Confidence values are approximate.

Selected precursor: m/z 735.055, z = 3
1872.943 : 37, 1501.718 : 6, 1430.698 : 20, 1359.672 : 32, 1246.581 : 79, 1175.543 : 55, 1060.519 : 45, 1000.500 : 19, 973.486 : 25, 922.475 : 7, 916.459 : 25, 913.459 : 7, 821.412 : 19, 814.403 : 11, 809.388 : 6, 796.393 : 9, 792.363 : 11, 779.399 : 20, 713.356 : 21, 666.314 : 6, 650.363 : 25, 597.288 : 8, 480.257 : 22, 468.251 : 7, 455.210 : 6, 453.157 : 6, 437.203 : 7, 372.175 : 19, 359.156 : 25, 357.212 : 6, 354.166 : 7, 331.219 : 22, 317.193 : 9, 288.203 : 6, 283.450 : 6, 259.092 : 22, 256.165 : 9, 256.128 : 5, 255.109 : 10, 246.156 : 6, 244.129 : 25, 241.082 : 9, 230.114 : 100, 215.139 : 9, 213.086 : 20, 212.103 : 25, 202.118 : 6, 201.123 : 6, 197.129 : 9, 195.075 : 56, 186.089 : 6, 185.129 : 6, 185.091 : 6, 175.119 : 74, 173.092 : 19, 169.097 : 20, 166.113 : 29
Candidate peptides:
#1 DRAAVAETVSPALLAEYDRR (good)
Molecular formula: C94H155N29O32 | Monoisotopic mass: 2202.1393 Da | Explained intensity: 23% | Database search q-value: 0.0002 | Observed mass: 2202.143 Da | Order taken from the database: D1-E7, V9-S10, P11-L13, A15-D18
Peak labels:
- y_2(2+), 166.11
- y_1, 175.12
- b_2-NH3, 255.11
- int SPA, 256.13
- y_2, 331.22
- b_7, 713.36
- y_6-NH3, 792.36
- b_8-H2O, 796.39
- y_6, 809.39
- b_8, 814.40
- y_7, 922.48
- b_10, 1000.50
- b_18, 1872.94
Another precursor seems to contribute: TQEELTAALADSGHEAVYAAR (3+, m/z 735.02): b_2 230.11, y_2 246.16, y_3 317.19, b_3 359.16, y_4 480.26, y_6 650.36, y_7 779.40, y_8 916.46, y_9 973.49, y_10 1060.52, y_11 1175.54, y_12 1246.58, y_14 1430.70

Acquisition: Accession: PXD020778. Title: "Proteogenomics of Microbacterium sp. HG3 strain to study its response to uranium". Sample species: Microbacterium sp. The proteins underwent trypsin digestion. Analysis was carried out on Q Exactive HF.